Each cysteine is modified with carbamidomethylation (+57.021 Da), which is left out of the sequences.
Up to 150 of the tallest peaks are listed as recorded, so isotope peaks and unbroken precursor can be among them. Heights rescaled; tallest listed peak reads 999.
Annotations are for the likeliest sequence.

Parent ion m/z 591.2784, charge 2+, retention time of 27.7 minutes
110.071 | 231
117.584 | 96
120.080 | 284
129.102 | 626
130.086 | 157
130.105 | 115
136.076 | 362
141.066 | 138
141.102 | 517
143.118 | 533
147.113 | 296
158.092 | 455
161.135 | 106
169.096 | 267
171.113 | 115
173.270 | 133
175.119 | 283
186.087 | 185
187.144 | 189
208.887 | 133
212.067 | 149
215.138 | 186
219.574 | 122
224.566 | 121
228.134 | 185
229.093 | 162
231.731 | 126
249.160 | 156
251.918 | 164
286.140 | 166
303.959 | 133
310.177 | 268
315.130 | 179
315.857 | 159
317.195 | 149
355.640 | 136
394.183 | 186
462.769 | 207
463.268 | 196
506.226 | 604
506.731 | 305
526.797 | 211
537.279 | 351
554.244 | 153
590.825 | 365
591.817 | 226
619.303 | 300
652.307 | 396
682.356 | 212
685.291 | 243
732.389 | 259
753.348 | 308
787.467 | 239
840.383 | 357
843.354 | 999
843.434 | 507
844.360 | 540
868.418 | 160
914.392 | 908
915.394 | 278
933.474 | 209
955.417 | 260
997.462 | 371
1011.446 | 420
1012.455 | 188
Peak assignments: 147.113: y1 +K, 310.177: y2 +Y, 554.244: y4 +DE, 685.291: y5 +M, 843.354: y7 +SA, 914.392: y8 +A, 1011.446: y9 +P, 506.226: y9++, 171.113: b2 +GI, 129.102: y1-H2O, 130.086: y1-NH3, 143.118: a2, 136.076: Y immonium, 130.105: y1-H2O iso1, 506.731: y9++ iso1, 844.360: y7 iso1, 915.394: y8 iso1, 1012.455: y9 iso1
Potential peptides:
1. GIPASAMDEYK [firm]
Theoretical neutral mass: 1180.5434 Da
Bond coverage: 7 of 10
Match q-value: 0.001
Residues whose order the peaks leave open: G1-I2, S5-A6, D8-E9

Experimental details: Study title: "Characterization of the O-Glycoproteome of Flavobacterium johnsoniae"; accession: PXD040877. Sample origin: Flavobacterium johnsoniae UW101. Recorded for this sample: strain: UW101; extract: SDS-PAGE gel bands, trypsin digest. Digestion was done with trypsin. Source instrument: Orbitrap Fusion Lumos.